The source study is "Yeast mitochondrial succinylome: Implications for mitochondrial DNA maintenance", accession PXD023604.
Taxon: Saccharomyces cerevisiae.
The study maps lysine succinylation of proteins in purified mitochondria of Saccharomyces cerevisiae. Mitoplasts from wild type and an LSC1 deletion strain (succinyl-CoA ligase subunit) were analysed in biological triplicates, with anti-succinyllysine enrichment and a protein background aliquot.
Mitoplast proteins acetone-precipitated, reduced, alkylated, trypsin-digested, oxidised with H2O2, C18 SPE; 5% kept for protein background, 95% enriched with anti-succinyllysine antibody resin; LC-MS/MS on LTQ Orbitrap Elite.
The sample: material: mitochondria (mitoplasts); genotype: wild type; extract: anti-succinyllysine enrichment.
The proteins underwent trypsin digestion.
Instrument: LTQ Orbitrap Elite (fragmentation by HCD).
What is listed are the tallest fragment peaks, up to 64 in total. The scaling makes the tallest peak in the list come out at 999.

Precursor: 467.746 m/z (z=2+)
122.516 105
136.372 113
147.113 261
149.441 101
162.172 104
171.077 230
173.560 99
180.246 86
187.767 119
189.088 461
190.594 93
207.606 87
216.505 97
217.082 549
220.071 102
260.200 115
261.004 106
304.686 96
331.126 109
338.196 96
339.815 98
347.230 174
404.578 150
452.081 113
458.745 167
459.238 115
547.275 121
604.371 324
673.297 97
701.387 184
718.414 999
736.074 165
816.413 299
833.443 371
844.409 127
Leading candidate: TDNGSISIK
P(correct): 0.99
Runners-up: none in contention
Modified residues: none
Chemical formula: C38H67N11O16
Calculated mass: 933.4767 Da
Bond coverage: 6 of 8
Source protein: MICOS complex subunit MIC19 (MIC19, P43594)
Position in protein: 132-140
Taxon: Saccharomyces cerevisiae
Observed mass: 933.477 Da
Residues whose order the peaks leave open: G4-I6
Marked peaks:
147.113,y1
189.088,a2
217.082,b2
260.200,y2
331.126,b3
347.230,y3
458.745,precursor-18(2+)
459.238,precursor-17(2+)
604.371,y6
701.387,y7-17
718.414,y7
816.413,y8-17
833.443,y8